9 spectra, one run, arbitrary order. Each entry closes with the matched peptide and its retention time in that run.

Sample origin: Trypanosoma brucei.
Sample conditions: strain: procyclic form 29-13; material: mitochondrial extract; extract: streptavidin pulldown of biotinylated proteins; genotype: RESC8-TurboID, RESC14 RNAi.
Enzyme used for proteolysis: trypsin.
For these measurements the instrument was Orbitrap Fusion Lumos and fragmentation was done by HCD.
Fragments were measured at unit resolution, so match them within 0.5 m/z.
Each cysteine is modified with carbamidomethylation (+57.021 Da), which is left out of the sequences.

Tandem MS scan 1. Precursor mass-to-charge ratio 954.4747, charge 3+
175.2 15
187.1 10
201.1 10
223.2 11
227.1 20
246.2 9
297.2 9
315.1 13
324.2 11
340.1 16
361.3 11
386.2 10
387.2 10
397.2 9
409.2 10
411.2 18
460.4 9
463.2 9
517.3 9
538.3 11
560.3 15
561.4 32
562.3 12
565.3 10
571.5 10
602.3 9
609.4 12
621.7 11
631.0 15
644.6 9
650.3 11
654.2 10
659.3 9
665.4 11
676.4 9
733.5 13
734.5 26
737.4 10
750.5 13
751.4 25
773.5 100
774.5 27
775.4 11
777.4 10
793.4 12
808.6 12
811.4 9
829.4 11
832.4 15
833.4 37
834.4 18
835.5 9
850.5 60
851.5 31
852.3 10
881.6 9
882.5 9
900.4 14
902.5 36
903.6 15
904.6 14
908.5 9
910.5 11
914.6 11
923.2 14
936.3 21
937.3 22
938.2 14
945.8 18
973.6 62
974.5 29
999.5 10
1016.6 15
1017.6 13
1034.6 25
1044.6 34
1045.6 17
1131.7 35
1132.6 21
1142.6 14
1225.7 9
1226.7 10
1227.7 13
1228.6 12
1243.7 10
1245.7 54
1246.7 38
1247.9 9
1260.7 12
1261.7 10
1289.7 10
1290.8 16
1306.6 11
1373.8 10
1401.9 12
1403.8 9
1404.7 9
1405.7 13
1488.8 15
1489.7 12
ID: QIAHDGEVPSPELSGVNSAAEPDTVVSR
ID confidence: 0.99
Marked peaks:
- 773.5: y7
- 973.6: y9
- 850.5: b8
- 1245.7: y12
- 1246.7: y12+i
- 833.4: b8-NH3
- 902.5: y8
- 1131.7: y11 or b11
- 1044.6: y10
- 561.4: y5
- 851.5: b8+i
- 974.5: y9+i
- 774.5: y7+i
- 751.4: b7
- 1034.6: b10
- 834.4: b8-NH3+i
- 1045.6: y10+i
- 631.0: b12²⁺
- 1488.8: y15
- 903.6: y8+i
- 832.4: b8-H2O
- 1016.6: b10-H2O
- 175.2: y1
- 750.5: b15-H2O²⁺
- 1227.7: y12-H2O
- 1489.7: y15+i
- 1260.7: b12
- 562.3: y5+i
- 1401.9: y14
- 914.6: y18²⁺
- 361.3: y3
- 565.3: b5
- 1373.8: b13
- 1261.7: b12+i
- 676.4: y6
- 460.4: y4
Eluted at 45.4 min

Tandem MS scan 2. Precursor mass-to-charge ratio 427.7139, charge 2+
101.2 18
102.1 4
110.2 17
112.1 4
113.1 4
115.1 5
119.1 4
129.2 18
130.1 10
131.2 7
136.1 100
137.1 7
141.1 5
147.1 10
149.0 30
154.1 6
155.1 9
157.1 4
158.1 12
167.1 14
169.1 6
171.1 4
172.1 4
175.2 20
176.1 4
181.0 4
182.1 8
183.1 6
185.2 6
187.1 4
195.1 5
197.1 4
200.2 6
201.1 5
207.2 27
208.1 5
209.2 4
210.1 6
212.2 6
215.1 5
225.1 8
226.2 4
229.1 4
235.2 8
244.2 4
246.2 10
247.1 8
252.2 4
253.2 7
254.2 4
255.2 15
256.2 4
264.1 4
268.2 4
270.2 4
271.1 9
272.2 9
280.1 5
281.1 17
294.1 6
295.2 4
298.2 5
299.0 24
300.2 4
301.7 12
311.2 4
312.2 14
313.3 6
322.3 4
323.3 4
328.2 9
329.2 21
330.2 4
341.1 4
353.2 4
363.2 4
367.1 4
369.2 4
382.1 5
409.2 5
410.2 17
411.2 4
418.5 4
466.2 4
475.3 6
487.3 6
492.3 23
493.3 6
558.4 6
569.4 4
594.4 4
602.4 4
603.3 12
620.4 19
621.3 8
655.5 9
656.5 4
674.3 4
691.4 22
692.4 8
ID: YAQYGPR
ID confidence: 0.99
Marked peaks:
- 207.2: a2
- 492.3: y4
- 691.4: y6
- 329.2: y3
- 175.2: y1
- 620.4: y5
- 255.2: y2-NH3
- 312.2: y3-NH3
- 603.3: y5-NH3
- 158.1: y1-NH3
- 272.2: y2
- 235.2: b2
- 692.4: y6+i
- 621.3: y5+i
- 475.3: y4-NH3
- 493.3: y4+i
- 674.3: y6-NH3
- 157.1: y1-H2O
- 363.2: b3
Eluted at 23.7 min

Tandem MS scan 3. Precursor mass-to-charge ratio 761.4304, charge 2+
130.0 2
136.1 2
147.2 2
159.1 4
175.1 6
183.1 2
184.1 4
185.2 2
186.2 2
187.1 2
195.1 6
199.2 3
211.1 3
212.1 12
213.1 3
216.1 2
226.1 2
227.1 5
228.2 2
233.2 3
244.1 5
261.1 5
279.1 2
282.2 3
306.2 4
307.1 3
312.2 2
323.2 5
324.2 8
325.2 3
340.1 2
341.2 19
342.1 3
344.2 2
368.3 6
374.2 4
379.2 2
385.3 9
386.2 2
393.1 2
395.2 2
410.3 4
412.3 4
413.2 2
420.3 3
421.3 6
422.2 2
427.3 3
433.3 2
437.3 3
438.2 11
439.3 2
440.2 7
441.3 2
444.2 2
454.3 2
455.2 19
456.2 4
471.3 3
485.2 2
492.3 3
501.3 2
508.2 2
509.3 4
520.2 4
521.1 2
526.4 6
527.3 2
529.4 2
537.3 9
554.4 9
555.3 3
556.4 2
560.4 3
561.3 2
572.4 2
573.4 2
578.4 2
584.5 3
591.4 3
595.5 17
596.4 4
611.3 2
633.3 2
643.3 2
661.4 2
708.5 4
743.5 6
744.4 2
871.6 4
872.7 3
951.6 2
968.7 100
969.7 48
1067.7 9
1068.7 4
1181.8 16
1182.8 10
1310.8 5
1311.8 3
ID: NPENVPYLPIPLR
ID confidence: 0.99
Marked peaks:
- 968.7: y8
- 969.7: y8+i
- 341.2: b3
- 455.2: b4
- 595.5: y5
- 1181.8: y10
- 212.1: b2
- 438.2: b4-NH3
- 1182.8: y10+i
- 1067.7: y9
- 554.4: b5
- 385.3: y3
- 537.3: b5-NH3
- 324.2: b3-NH3
- 195.1: b2-NH3
- 368.3: y3-NH3
- 526.4: a5
- 175.1: y1
- 323.2: b3-H2O
- 1310.8: y11
- 871.6: y7
- 596.4: y5+i
- 1068.7: y9+i
- 184.1: a2
- 708.5: y6
- 456.2: b4+i
- 437.3: b4-H2O
- 872.7: y7+i
- 1311.8: y11+i
- 591.4: y10²⁺
- 555.3: b5+i
- 427.3: a4
- 578.4: y5-NH3
- 386.2: y3+i
- 136.1: Y immonium
- 439.3: b4-NH3+i
Eluted at 62.9 min

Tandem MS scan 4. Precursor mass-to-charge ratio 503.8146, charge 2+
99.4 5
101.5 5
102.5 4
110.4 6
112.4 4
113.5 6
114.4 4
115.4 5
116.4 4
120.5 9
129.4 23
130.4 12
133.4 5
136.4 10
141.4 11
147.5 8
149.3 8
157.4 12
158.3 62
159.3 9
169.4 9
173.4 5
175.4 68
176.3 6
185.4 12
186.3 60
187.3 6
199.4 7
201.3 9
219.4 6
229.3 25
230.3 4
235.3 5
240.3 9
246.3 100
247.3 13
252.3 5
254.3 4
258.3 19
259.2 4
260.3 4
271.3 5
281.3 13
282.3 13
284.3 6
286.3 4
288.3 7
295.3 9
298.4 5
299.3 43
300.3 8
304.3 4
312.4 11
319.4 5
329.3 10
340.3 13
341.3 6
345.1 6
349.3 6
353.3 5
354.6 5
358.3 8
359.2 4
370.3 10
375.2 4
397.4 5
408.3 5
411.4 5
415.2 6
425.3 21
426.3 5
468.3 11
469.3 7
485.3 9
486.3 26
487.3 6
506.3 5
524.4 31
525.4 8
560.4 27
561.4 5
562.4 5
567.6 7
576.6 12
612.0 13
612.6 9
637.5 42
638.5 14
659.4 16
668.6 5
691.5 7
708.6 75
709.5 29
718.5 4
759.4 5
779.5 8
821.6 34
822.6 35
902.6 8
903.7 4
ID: NALALVLHR
ID confidence: 0.99
Marked peaks:
- 708.6: y6
- 175.4: y1
- 158.3: a2
- 186.3: b2
- 299.3: b3
- 637.5: y5
- 821.6: y7
- 524.4: y4
- 709.5: y6+i
- 425.3: y3
- 638.5: y5+i
- 281.3: b3-H2O
- 312.4: y2
- 370.3: b4
- 525.4: y4+i
- 691.5: y6-NH3
- 426.3: y3+i
- 408.3: y3-NH3
- 353.3: b4-NH3
- 271.3: a3
Eluted at 46.0 min

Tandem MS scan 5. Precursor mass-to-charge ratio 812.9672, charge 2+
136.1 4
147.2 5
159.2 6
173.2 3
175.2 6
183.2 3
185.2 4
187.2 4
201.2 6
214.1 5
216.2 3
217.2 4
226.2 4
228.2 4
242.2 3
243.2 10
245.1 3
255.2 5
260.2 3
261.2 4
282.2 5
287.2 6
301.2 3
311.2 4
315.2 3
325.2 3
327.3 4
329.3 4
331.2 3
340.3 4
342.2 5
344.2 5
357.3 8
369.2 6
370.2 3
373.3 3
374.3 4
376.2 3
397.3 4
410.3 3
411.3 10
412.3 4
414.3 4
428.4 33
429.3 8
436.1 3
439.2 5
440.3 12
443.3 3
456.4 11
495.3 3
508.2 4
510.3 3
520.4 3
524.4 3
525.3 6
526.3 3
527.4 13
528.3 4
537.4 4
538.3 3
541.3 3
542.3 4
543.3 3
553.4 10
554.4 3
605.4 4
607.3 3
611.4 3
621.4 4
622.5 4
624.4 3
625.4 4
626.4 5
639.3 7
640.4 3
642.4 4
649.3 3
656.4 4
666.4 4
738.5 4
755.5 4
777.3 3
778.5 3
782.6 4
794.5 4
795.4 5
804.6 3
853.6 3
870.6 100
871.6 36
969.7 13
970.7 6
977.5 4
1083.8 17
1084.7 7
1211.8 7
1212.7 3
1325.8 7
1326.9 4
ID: LSVNQNVPFVVPGVR
ID confidence: 0.99
Marked peaks:
- 870.6: y8
- 871.6: y8+i
- 428.4: y4
- 1083.8: y10
- 969.7: y9
- 527.4: y5
- 411.3: y4-NH3
- 429.3: y4+i
- 1084.7: y10+i
- 1211.8: y11
- 1325.8: y12
- 639.3: b6-NH3
- 175.2: y1
- 201.2: b2
- 525.3: b5-NH3
- 970.7: y9+i
- 626.4: y6
- 282.2: b3-H2O
- 1326.9: y12+i
- 738.5: b7-NH3
- 414.3: b4
- 755.5: b7
- 412.3: y4-NH3+i
- 656.4: b6
- 528.3: y5+i
- 397.3: b4-NH3
- 524.4: b5-H2O
- 1212.7: y11+i
- 183.2: b2-H2O
- 410.3: y4-H2O
- 331.2: y3
- 853.6: y8-NH3
- 640.4: b6-NH3+i
- 173.2: a2
Eluted at 57.7 min

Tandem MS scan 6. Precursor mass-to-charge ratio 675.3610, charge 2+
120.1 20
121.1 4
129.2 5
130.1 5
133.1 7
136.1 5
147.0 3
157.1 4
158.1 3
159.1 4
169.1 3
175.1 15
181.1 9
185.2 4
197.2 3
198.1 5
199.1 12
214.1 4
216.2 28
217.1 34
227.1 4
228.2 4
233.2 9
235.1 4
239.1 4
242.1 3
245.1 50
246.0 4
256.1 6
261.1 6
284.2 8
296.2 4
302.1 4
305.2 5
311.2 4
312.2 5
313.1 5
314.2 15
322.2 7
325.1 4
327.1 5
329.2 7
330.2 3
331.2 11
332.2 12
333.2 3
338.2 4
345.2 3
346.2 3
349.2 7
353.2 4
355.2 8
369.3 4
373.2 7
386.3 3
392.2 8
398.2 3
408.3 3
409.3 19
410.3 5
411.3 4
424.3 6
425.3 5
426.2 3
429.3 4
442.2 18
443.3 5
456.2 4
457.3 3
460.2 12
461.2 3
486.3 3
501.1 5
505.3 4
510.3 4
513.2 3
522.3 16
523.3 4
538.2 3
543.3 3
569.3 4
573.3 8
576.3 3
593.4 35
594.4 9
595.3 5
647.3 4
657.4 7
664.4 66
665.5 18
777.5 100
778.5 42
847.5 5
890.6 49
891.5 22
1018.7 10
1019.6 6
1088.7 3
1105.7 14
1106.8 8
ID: DESQILAALSFR
ID confidence: 0.99
Marked peaks:
- 777.5: y7
- 664.4: y6
- 245.1: b2
- 890.6: y8
- 778.5: y7+i
- 593.4: y5
- 217.1: a2
- 891.5: y8+i
- 120.1: F immonium
- 409.3: y3
- 665.5: y6+i
- 442.2: b4-H2O
- 522.3: y4
- 314.2: b3-H2O
- 175.1: y1
- 1105.7: y10
- 332.2: b3
- 460.2: b4
- 1018.7: y9
- 594.4: y5+i
- 392.2: y3-NH3
- 1106.8: y10+i
- 573.3: b5
- 322.2: y2
- 1019.6: y9+i
- 305.2: y2-NH3
- 410.3: y3+i
- 227.1: b2-H2O
- 505.3: y4-NH3
- 523.3: y4+i
- 157.1: y1-H2O
- 461.2: b4+i
Eluted at 69.4 min

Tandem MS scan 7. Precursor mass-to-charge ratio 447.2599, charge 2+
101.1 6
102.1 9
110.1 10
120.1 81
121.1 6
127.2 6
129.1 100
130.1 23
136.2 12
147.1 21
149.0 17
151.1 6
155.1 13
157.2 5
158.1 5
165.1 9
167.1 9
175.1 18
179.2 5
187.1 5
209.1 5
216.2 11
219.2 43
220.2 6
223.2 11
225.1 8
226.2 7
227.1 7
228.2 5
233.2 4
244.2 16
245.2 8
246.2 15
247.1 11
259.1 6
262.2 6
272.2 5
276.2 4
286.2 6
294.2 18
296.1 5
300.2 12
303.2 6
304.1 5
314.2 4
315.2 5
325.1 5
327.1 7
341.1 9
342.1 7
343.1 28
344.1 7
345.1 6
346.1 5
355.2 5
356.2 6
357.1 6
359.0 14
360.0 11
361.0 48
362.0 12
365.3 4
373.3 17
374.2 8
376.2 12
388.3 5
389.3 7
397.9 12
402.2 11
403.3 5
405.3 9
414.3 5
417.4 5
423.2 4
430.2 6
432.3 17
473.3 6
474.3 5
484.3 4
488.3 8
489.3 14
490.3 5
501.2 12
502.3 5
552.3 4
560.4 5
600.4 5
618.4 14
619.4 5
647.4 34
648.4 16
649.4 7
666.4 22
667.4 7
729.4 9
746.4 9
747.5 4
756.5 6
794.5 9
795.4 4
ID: FVSKGEVK
ID confidence: 0.99
Marked peaks:
- 129.1: y1-H2O
- 219.2: a2
- 647.4: y6
- 147.1: y1
- 432.3: y4
- 246.2: y2
- 501.2: b5-H2O
- 247.1: b2
- 746.4: y7
- 729.4: b7-H2O or y7-NH3
- 414.3: y4-H2O
- 560.4: y5
- 747.5: b7
Eluted at 20.3 min

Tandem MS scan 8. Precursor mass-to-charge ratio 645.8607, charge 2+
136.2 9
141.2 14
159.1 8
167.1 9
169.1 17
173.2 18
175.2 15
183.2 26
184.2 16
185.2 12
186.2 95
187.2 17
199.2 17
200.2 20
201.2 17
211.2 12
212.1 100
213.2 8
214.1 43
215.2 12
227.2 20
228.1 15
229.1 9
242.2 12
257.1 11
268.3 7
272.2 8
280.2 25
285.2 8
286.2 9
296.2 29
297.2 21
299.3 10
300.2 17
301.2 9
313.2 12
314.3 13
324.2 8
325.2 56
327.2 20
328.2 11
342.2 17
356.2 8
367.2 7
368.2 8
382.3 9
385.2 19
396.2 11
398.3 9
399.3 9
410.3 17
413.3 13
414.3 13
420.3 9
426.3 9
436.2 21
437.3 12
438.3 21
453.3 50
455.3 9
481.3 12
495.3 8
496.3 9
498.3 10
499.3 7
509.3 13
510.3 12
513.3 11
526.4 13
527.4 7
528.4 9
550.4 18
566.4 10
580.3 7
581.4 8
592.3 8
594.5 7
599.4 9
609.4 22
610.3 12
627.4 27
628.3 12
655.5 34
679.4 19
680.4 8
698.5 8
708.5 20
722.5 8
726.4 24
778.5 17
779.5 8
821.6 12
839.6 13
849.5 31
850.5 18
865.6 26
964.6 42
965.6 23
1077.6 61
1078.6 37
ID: NVLDAVELYVR
ID confidence: 0.99
Marked peaks:
- 186.2: a2
- 1077.6: y9
- 214.1: b2
- 964.6: y8
- 1078.6: y9+i
- 849.5: y7
- 965.6: y8+i
- 327.2: b3
- 679.4: y5
- 550.4: y4
- 850.5: y7+i
- 778.5: y6
- 175.2: y1
- 437.3: y3
- 513.3: b5
- 299.3: a3
- 496.3: b5-NH3
- 420.3: y3-NH3
- 136.2: Y immonium
- 495.3: b5-H2O
- 779.5: y6+i
- 680.4: y5+i
- 594.5: b6-H2O
Eluted at 65.4 min

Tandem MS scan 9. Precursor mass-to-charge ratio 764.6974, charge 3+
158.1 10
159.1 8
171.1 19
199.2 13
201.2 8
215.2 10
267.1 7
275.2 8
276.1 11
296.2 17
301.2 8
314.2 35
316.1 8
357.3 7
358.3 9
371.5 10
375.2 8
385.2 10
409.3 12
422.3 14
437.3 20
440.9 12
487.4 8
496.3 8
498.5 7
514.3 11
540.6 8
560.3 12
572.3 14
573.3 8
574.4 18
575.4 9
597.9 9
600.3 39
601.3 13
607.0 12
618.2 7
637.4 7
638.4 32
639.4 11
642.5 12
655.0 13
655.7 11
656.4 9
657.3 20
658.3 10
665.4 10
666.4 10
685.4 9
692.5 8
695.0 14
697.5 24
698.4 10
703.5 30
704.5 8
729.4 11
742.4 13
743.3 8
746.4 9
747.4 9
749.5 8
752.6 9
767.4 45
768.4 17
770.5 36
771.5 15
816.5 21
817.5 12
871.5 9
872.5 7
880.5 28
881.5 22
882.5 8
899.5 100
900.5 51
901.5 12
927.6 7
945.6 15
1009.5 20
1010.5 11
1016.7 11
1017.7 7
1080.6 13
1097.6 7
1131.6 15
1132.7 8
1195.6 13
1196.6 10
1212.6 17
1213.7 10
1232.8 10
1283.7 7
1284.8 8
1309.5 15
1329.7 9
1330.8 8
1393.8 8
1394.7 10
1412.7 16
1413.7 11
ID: GLEHYGLEPTDAEIESEM(ox)KK
ID confidence: 0.99
Marked peaks:
- 899.5: b8
- 900.5: b8+i
- 767.4: y6
- 600.3: b5
- 770.5: b7
- 638.4: y5
- 880.5: y7
- 697.5: y12²⁺
- 657.3: b6
- 1009.5: y8
- 437.3: b4
- 171.1: b2
- 768.4: y6+i
- 1212.6: b11
- 1412.7: b13
- 771.5: b7+i
- 422.3: y3
- 572.3: a5
- 742.4: a7
- 1080.6: y9
- 601.3: b5+i
- 1195.6: y10
- 642.5: b12²⁺
- 440.9: y7²⁺
- 607.0: b11²⁺
- 409.3: a4
- 1413.7: b13+i
- 1010.5: y8+i
- 276.1: y4²⁺
- 1394.7: b13-H2O
- 658.3: b6+i
- 1196.6: y10+i
- 1213.7: b11+i
- 871.5: b16²⁺ or a8
- 275.2: y2
- 1393.8: y12
- 1283.7: b12
- 1097.6: b10
Eluted at 38.7 min